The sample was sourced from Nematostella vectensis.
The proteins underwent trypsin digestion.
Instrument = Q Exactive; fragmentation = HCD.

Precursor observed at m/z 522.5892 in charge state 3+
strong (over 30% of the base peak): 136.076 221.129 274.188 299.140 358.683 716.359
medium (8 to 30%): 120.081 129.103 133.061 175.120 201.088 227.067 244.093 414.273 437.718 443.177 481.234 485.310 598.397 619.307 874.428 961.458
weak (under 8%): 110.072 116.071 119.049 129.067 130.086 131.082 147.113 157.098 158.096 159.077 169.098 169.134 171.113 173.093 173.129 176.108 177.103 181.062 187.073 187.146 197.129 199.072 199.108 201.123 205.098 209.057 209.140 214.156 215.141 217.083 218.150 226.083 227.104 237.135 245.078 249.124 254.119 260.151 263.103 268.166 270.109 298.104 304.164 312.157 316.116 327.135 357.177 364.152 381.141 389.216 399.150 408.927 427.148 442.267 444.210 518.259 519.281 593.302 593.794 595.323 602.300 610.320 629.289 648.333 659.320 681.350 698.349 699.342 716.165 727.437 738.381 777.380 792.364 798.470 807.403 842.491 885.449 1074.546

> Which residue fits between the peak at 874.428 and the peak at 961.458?
The step is 87.030; serine (S) has residue mass 87.032 and matches it.

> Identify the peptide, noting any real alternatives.
TFDQLSPEESKER
Confidence: confident

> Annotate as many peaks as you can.
221.129: a2; 120.081: imm. F; 874.428: y7; 437.718: y7²⁺; 961.458: y8; 175.120: y1; 443.177: internal-SPEE; 481.234: y8²⁺; 249.124: b2; 357.177: internal-DQL; 1074.546: y9; 648.333: y5; 777.380: y6; 659.320: y11²⁺; 364.152: b3; 158.096: y1-NH3; 444.210: internal-DQLS; 304.164: y2; 260.151: y4²⁺

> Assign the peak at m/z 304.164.
The identity of the m/z 304.164 peak is y2: the last 2 residues (ER), charge 1+.

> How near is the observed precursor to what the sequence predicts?
Theory gives m/z 522.5862; the error is then +5.6 ppm.

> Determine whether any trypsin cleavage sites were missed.
The count is 1, after K11.